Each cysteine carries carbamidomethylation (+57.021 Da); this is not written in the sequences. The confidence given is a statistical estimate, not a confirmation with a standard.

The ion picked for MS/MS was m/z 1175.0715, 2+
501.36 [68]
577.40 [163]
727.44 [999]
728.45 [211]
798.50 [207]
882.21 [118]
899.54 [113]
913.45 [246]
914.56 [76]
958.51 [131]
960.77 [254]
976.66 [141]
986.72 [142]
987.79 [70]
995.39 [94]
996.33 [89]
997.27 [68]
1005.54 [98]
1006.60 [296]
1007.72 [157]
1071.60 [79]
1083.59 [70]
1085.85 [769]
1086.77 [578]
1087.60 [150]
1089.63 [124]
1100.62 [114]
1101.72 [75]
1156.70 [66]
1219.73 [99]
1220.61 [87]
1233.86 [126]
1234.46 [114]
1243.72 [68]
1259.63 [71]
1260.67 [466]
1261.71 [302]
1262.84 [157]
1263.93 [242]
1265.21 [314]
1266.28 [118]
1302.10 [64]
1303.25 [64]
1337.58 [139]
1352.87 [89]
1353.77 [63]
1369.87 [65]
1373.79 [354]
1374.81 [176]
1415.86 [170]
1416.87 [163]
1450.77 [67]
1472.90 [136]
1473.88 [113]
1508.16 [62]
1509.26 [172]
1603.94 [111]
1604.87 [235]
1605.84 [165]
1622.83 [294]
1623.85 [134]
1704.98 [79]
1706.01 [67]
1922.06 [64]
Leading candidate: IATAAGCTMVICNSTAPENIVR
Probability: 0.99
Mods: only the fixed ones
Mass error: -0.1 ppm
Explained intensity: 47%
Backbone bonds with an ion: 12 of 21
Precursor neutral mass: 2348.128 Da
Stretches of unproven order: I1-A5, G6-C7, P17-E18, N19-R22
Peak assignments:
501.36 [68] "y4"
577.40 [163] "unknown"
727.44 [999] "y6"
728.45 [211] "unknown"
798.50 [207] "y7"
882.21 [118] "unknown"
899.54 [113] "y8"
913.45 [246] "unknown"
914.56 [76] "unknown"
958.51 [131] "b10-H2O"
960.77 [254] "unknown"
976.66 [141] "b10"
986.72 [142] "y9"
987.79 [70] "y9 isotope"
995.39 [94] "unknown"
996.33 [89] "unknown"
997.27 [68] "unknown"
1005.54 [98] "unknown"
1006.60 [296] "unknown"
1007.72 [157] "unknown"
1071.60 [79] "b11-H2O"
1083.59 [70] "y10-NH3"
1085.85 [769] "unknown"
1086.77 [578] "unknown"
1087.60 [150] "unknown"
1089.63 [124] "b11"
1100.62 [114] "y10"
1101.72 [75] "y10 isotope"
1156.70 [66] "unknown"
1219.73 [99] "unknown"
1220.61 [87] "unknown"
1233.86 [126] "unknown"
1234.46 [114] "unknown"
1243.72 [68] "y11-NH3"
1259.63 [71] "unknown"
1260.67 [466] "y11"
1261.71 [302] "y11 isotope"
1262.84 [157] "unknown"
1263.93 [242] "unknown"
1265.21 [314] "unknown"
1266.28 [118] "unknown"
1302.10 [64] "unknown"
1303.25 [64] "unknown"
1337.58 [139] "unknown"
1352.87 [89] "unknown"
1353.77 [63] "unknown"
1369.87 [65] "unknown"
1373.79 [354] "y12"
1374.81 [176] "y12 isotope"
1415.86 [170] "unknown"
1416.87 [163] "unknown"
1450.77 [67] "b14"
1472.90 [136] "y13"
1473.88 [113] "y13 isotope"
1508.16 [62] "unknown"
1509.26 [172] "unknown"
1603.94 [111] "y14"
1604.87 [235] "b16-H2O"
1605.84 [165] "b16-H2O isotope"
1622.83 [294] "b16"
1623.85 [134] "b16 isotope"
1704.98 [79] "y15"
1706.01 [67] "y15 isotope"
1922.06 [64] "y17"

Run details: Sample: Chlamydomonas reinhardtii. Sample conditions: run type: fraction series; strain: UTEX 2337 (cell wall-less); material: whole cells; extract: nuclear extract (CelLytic PN kit); method: size exclusion fractionation (BioSep-SEC-s4000), Orbitrap Fusion; fraction: 27. enzyme=trypsin. MS2 resolution: low (0.5 m/z tolerance).